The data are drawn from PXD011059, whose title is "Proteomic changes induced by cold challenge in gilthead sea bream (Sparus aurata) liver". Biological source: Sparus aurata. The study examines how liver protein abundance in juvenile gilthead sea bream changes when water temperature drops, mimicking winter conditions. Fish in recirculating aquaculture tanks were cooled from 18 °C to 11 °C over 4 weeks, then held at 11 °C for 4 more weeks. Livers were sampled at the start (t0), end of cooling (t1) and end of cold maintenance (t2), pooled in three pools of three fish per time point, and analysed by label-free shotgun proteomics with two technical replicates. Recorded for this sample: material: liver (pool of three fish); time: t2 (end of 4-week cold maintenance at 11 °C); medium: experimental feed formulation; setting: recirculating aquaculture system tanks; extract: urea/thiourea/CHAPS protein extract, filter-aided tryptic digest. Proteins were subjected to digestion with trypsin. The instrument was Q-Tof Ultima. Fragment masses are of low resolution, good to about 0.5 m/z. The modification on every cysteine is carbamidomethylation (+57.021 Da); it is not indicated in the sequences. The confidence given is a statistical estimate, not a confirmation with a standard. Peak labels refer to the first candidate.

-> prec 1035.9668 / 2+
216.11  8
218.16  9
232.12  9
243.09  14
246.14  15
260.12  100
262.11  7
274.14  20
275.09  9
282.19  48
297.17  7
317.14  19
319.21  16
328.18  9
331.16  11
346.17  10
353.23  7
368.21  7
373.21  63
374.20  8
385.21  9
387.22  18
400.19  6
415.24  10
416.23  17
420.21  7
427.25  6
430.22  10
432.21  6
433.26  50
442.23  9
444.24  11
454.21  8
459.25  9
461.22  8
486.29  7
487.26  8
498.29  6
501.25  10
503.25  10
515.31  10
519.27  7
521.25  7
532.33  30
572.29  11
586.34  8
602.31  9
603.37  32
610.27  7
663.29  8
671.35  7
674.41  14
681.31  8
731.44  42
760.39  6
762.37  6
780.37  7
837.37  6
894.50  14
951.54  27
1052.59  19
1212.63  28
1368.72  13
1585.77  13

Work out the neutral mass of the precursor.
The calculation (m/z − 1.00728) × 2 returns 2069.919 Da.

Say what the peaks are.
y2 218.16
a2 232.12
b2-NH3 243.09
b2 260.12
y3 319.21
b3 373.21
b3 isotope 374.20
y4-H2O 415.24
y4-NH3 416.23
y4 433.26
b4 486.29
a5 or y5-NH3 515.31
y5 532.33
y6-NH3 586.34
y6 603.37
y7 674.41
y8 731.44
b7 760.39
y9 894.50
y10 951.54
y11 1052.59
y12 1212.63
y14 1368.72
y16 1585.77

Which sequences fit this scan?
* VCLLGCGVCTGYGAAVNTAK - 0.99

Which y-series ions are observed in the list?
y2, y3, y4, y5, y6, y7, y8, y9, y10, y11, y12, y14 and y16.

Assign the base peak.
m/z 260.12 is identified as b2, representing the first 2 residues (VC), charge 1+.

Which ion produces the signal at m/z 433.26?
The peak at m/z 433.26 is assigned to y4, which represents the last 4 residues (NTAK), charge 1+.